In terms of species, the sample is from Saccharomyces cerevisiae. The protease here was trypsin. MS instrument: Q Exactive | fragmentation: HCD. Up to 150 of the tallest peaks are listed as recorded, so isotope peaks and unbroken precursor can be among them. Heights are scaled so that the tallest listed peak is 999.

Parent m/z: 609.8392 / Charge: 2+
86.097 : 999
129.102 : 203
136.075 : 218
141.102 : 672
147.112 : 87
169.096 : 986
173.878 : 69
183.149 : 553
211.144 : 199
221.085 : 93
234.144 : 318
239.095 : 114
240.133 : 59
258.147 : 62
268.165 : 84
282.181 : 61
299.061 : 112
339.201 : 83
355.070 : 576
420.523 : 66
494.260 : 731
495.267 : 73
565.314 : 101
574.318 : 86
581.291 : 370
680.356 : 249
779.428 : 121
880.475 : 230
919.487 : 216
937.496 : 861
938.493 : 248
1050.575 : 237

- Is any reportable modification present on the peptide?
  Negative.

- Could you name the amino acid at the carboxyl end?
  It is lysine (K).

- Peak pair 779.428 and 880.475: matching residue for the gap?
  Between the peaks lies a gap of 101.047, matching threonine (T), for which the residue mass is 101.048.

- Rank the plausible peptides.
  APIGTVVSPYSK (99%)

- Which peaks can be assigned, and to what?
  147.112 (y1 +K), 234.144 (y2 +S), 494.260 (y4 +PY), 581.291 (y5 +S), 680.356 (y6 +V), 779.428 (y7 +V), 880.475 (y8 +T), 937.496 (y9 +G), 1050.575 (y10 +I), 574.318 (y11²⁺ +P), 169.096 (b2 +AP), 282.181 (b3 +I), 339.201 (b4 +G), 129.102 (y1-H2O), 919.487 (y9-H2O), 565.314 (y11-H2O²⁺), 141.102 (a2), 183.149 (int(PI-CO)), 211.144 (int(PI)), 268.165 (int(PIG)), 86.097 (L/I immonium), 136.075 (Y immonium), 495.267 (y4 isotope), 938.493 (y9 isotope)

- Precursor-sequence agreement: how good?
  The expected m/z is 609.8401, making the error -1.4 ppm.

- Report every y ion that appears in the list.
  y1, y2, y4, y5, y6, y7, y8, y9, y10 and y11.

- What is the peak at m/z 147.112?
  m/z 147.112 represents y1, namely the last residue (K), charge 1+.